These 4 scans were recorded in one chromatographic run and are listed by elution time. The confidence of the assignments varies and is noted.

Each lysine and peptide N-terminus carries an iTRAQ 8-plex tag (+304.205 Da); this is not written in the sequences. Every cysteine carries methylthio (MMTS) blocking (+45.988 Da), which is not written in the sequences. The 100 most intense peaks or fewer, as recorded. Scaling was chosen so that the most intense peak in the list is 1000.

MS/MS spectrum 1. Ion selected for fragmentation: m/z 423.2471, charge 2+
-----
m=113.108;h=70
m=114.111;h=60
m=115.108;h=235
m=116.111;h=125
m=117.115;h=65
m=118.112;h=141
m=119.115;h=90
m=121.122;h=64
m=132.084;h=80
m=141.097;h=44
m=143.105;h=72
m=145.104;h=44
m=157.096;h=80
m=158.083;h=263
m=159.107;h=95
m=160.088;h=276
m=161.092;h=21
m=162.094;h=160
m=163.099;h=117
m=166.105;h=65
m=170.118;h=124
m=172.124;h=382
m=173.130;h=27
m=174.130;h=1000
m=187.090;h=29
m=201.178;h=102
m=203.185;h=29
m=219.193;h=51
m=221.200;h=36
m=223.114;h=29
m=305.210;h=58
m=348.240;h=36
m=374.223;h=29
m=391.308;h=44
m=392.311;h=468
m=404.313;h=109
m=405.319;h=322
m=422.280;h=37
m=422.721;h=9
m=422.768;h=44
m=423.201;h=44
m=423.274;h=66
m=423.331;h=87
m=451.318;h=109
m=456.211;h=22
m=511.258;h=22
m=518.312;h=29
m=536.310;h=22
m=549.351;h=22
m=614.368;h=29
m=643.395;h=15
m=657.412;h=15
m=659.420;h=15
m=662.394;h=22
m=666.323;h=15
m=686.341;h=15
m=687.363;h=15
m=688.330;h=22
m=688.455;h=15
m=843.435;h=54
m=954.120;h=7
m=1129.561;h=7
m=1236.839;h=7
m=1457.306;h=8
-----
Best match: no peptide assigned
Measured neutral mass: 844.480 Da

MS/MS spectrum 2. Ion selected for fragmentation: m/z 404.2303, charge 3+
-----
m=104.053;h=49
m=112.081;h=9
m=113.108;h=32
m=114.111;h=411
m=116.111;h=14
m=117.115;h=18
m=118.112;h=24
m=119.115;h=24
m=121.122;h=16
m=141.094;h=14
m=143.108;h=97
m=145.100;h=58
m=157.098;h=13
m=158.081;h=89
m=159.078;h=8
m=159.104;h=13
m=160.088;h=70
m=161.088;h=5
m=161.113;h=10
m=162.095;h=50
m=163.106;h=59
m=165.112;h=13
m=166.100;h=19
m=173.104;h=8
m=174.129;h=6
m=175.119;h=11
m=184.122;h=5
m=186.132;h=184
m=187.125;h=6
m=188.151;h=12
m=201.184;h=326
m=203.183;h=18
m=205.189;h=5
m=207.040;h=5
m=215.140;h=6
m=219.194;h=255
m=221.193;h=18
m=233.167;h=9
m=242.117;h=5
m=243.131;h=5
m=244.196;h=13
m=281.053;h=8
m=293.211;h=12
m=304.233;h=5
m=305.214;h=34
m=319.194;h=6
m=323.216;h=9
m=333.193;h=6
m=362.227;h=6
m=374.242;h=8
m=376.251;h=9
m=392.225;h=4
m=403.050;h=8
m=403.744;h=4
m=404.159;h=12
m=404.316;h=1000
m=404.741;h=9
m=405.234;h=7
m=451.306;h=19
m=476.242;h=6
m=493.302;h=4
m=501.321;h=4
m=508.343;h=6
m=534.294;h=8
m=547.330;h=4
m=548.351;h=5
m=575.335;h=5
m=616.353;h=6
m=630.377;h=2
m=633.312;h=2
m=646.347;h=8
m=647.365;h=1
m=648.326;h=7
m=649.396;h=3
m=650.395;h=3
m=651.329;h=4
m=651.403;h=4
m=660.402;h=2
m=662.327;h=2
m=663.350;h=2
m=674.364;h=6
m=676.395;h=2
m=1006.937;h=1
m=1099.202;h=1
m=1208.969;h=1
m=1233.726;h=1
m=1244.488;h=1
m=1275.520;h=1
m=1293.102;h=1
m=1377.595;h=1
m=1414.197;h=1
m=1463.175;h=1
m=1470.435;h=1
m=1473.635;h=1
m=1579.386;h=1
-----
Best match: unidentified
Measured neutral mass: 1209.669 Da

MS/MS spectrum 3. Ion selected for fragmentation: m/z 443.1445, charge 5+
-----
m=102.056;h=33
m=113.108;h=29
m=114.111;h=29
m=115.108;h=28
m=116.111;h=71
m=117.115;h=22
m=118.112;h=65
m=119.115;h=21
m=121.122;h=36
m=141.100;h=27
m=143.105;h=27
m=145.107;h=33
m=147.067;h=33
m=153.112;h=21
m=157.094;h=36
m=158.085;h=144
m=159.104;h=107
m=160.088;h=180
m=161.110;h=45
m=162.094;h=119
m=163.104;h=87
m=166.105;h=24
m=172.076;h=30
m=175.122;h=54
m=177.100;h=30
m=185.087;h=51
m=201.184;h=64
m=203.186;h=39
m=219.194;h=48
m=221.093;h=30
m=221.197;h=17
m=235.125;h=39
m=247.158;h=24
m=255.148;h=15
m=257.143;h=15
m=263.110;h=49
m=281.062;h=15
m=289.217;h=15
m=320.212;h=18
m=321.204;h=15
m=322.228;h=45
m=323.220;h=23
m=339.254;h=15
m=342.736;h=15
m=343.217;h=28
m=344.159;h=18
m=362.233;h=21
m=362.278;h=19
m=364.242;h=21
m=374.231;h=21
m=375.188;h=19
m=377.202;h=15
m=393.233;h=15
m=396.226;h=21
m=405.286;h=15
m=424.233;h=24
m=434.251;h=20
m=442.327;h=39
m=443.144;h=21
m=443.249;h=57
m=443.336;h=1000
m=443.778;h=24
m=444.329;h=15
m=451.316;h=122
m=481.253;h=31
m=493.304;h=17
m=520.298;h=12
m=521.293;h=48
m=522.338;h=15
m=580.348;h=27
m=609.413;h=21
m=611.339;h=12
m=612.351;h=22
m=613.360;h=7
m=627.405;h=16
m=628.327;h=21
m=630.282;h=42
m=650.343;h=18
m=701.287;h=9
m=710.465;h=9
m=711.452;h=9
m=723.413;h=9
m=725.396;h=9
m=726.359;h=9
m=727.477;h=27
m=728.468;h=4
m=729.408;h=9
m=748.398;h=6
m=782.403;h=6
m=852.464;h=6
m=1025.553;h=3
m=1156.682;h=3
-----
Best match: not identified
Measured neutral mass: 2210.686 Da

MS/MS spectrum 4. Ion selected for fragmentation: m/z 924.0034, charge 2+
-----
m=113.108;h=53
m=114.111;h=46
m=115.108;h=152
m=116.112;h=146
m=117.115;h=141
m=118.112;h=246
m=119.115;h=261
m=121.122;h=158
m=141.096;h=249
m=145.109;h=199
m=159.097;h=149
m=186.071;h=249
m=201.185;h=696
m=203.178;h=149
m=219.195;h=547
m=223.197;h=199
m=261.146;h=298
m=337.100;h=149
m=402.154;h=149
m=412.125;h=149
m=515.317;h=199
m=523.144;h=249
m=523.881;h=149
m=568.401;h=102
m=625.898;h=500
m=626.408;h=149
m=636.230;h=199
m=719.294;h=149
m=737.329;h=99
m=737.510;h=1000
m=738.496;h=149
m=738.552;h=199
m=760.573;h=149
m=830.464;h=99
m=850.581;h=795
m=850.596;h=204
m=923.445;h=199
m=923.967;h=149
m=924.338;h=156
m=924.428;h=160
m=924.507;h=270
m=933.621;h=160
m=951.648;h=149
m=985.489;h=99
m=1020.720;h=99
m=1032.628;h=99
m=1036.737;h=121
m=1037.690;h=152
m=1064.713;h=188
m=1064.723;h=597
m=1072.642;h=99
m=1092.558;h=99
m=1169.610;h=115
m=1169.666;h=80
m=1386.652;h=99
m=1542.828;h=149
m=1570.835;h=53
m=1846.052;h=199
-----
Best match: no peptide assigned
Measured neutral mass: 1845.992 Da

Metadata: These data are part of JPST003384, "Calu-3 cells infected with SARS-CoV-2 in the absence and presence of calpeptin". The sample analysed here came from Homo sapiens. Sample conditions: strain: Calu-3; material: cells. The proteins were cleaved with trypsin. Analysis was carried out on TripleTOF 5600.